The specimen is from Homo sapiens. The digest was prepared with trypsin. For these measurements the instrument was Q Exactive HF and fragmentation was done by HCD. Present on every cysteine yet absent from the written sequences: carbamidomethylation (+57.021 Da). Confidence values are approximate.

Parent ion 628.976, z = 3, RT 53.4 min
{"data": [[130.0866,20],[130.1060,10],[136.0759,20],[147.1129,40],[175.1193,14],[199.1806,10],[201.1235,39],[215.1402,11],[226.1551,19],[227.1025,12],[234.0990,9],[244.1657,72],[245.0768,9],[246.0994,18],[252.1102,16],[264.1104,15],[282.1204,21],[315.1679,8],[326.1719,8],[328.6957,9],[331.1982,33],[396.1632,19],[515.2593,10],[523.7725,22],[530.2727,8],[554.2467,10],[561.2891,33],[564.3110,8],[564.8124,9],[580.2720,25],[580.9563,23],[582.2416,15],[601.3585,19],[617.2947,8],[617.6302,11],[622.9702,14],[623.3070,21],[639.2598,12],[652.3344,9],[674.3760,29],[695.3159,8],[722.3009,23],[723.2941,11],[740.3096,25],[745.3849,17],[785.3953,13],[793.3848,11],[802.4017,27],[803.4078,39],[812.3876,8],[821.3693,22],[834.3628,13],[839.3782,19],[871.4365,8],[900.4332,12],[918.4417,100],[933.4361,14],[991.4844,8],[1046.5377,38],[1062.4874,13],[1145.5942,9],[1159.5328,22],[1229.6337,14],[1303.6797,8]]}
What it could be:
* GSHNWGTVKDELTESPK: 0.99
Mods: none; Formula: C81H125N23O29; Monoisotopic mass: 1883.9014 Da; Share of listed intensity explained: 74%; Taxon: Homo sapiens; Cleavage: one end was not made by the enzyme; Residues the ladder does not order: G1-S2, T13-E14
Fragment assignments: 130.0866 (y1-NH3) | 147.1129 (y1) | 201.1235 (TV internal) | 215.1402 (LT internal) | 226.1551 (y2-H2O) | 244.1657 (y2) | 245.0768 (DE internal) | 252.1102 (HN internal) | 264.1104 (b3-H2O) | 282.1204 (b3) | 331.1982 (y3) | 396.1632 (b4) | 515.2593 (y9-NH3(2+)) | 523.7725 (y9(2+)) | 554.2467 (a5) | 561.2891 (y5) | 580.9563 (y15(3+)) | 582.2416 (b5) | 622.9702 (parent-H2O(3+)) | 623.3070 (parent-NH3(3+)) | 639.2598 (b6) | 652.3344 (y12(2+)) | 674.3760 (y6) | 722.3009 (b7-H2O) | 723.2941 (b7-NH3) | 740.3096 (b7) | 745.3849 (y13(2+)) | 785.3953 (y7-H2O) | 802.4017 (y14(2+)) | 803.4078 (y7) | 821.3693 (b15(2+)) | 839.3782 (b8) | 900.4332 (y8-H2O) | 918.4417 (y8) | 1046.5377 (y9) | 1145.5942 (y10) | 1229.6337 (y11-NH3) | 1303.6797 (y12)